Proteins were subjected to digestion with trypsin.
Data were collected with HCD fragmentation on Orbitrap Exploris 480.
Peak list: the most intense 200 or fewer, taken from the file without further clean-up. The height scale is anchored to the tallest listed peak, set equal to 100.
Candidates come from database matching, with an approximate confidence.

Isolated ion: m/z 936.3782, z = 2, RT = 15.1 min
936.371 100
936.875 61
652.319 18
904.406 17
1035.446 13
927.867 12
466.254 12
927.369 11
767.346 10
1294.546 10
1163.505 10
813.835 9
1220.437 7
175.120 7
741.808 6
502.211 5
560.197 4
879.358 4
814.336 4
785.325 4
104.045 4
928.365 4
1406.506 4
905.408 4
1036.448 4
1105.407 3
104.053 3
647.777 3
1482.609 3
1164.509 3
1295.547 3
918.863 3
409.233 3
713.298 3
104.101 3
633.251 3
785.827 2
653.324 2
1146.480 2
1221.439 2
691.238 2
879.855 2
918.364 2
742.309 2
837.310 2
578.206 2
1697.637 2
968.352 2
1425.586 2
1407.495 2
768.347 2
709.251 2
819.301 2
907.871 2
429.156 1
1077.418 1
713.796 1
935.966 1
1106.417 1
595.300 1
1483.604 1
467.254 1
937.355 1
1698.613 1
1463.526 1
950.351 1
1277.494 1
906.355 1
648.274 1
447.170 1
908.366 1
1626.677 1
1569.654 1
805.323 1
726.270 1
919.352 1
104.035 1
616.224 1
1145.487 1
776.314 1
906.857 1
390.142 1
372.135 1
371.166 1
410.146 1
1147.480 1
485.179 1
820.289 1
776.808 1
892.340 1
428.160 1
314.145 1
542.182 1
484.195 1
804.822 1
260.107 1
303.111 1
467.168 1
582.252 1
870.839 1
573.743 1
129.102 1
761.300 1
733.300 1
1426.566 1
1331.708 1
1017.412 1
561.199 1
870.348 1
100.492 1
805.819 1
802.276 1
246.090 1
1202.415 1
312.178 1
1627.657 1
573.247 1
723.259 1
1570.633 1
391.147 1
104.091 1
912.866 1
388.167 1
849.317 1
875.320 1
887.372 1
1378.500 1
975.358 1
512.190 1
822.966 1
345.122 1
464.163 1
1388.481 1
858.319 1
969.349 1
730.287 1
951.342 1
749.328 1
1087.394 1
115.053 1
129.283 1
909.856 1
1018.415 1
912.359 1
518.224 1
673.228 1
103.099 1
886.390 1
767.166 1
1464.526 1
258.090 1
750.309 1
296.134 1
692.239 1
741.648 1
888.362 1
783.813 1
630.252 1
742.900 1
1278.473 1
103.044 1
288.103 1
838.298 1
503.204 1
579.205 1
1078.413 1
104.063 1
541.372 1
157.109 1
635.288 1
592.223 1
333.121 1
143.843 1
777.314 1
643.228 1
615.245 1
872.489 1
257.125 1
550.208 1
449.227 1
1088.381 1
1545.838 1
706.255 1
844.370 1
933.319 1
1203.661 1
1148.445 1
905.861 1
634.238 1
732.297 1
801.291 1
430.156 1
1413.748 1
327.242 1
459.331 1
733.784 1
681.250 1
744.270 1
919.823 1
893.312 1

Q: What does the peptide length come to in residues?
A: Residues: 18.

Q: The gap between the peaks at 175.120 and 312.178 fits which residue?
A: The residue matching the gap of 137.058 is histidine (H), residue mass 137.059.

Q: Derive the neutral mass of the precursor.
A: A neutral mass of 1870.742 Da follows from (m/z − 1.00728) × 2.

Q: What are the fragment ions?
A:
* 104.053 = immonium M
* 115.053 = b2
* 157.109 = y1-H2O
* 175.120 = y1
* 246.090 = b3
* 260.107 = internal MQ
* 303.111 = b4
* 312.178 = y2
* 333.121 = internal GMGS
* 372.135 = b5-H2O
* 390.142 = b5
* 391.147 = internal MMQ
* 409.233 = y3
* 429.156 = b6-H2O
* 430.156 = b6-H2O iso1
* 447.170 = b6
* 449.227 = y4-NH3
* 466.254 = y4
* 467.254 = y4 iso1
* 512.190 = internal QMHD
* 518.224 = y9++
* 560.197 = b7-H2O
* 561.199 = b7-H2O iso1
* 573.247 = y10-H2O++
* 573.743 = y10-NH3++
* 578.206 = b7
* 579.205 = b7 iso1
* 582.252 = y10++
* 595.300 = y5
* 635.288 = y6-NH3
* 647.777 = y11++
* 648.274 = y11++ iso1
* 652.319 = y6
* 653.324 = y6 iso1
* 681.250 = a8
* 691.238 = b8-H2O
* 692.239 = b8-H2O iso1
* 709.251 = b8
* 713.298 = y12++
* 713.796 = y12++ iso1
* 723.259 = b15-H2O++
* 733.300 = y13-NH3++
* 741.808 = y13++
* 742.309 = y13++ iso1
* 749.328 = y7-H2O
* 767.346 = y7
* 768.347 = y7 iso1
* 776.314 = y14-H2O++
* 785.325 = y14++
* 785.827 = y14++ iso1
* 804.822 = y15-H2O++
* 805.323 = y15-NH3++
* 805.819 = y15-NH3++ iso1
* 813.835 = y15++
* 814.336 = y15++ iso1
* 819.301 = b9-H2O
* 820.289 = b9-NH3
* 837.310 = b9
* 849.317 = b17++
* 870.348 = y16-H2O++
* 879.358 = y16++
* 879.855 = y16++ iso1
* 886.390 = y8-H2O
* 887.372 = y8-NH3
* 904.406 = y8
* 905.408 = y8 iso1
* 907.871 = y17++
* 908.366 = y17++ iso1
* 927.369 = precursor-H2O++
* 927.867 = precursor-H2O++ iso1
* 928.365 = precursor-H2O++ iso2
* 936.371 = precursor++
* 936.875 = precursor++ iso1
* 968.352 = b10
* 969.349 = b10 iso1
* 1035.446 = y9
* 1036.448 = y9 iso1
* 1077.418 = a11
* 1078.413 = a11 iso1
* 1087.394 = b11-H2O
* 1088.381 = b11-NH3
* 1105.407 = b11
* 1106.417 = b11 iso1
* 1145.487 = y10-H2O
* 1146.480 = y10-NH3
* 1147.480 = y10-NH3 iso1
* 1163.505 = y10
* 1164.509 = y10 iso1
* 1202.415 = b12-H2O
* 1220.437 = b12
* 1221.439 = b12 iso1
* 1294.546 = y11
* 1295.547 = y11 iso1
* 1378.500 = a14
* 1388.481 = b14-H2O
* 1406.506 = b14
* 1425.586 = y12
* 1463.526 = b15
* 1464.526 = b15 iso1
* 1482.609 = y13
* 1483.604 = y13 iso1
* 1569.654 = y14
* 1626.677 = y15
* 1697.637 = b17

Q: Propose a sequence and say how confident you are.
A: GGMGSGMMQMHDGEGPHR (confidence 99%)

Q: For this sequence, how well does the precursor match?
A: Error in ppm: +4.7 (calculated m/z 936.3738).